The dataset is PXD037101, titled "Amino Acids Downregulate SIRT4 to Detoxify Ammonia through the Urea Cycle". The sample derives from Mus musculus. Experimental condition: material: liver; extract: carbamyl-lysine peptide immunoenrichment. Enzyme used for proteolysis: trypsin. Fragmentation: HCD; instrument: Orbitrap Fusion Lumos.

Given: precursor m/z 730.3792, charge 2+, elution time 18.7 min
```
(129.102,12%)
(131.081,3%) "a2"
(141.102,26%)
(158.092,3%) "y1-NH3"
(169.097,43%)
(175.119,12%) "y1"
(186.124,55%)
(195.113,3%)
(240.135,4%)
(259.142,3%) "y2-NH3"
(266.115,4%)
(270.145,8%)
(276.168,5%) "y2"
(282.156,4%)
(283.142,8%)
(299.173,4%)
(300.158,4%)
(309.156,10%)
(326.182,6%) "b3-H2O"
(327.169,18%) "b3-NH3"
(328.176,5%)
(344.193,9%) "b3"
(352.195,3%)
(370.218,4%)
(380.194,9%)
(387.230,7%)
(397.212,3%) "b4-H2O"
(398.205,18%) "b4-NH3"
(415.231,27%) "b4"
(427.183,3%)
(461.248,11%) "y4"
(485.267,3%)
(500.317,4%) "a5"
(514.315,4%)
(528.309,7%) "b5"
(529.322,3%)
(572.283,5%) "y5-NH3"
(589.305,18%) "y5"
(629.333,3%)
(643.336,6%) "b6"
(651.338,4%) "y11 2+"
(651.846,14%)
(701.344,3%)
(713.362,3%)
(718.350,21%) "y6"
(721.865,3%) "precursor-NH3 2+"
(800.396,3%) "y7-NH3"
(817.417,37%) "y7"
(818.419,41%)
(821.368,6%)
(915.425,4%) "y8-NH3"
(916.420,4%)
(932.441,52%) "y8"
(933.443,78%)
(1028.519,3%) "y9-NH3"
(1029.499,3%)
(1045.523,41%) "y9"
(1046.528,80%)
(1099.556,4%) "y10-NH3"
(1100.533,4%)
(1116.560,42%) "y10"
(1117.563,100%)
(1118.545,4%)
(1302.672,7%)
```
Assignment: GTK[Carbamidomethyl]AIDVEQGQTR - probable, 90%
Molecular formula: C59H102N20O23
Precursor error: +0.8 ppm
Explained intensity: 39%
From protein: Fumarylacetoacetase (Fah, P35505)
Organism: Mus musculus
Precursor neutral mass: 1458.744 Da
Order not shown by the fragments: G1-T2, G10-Q11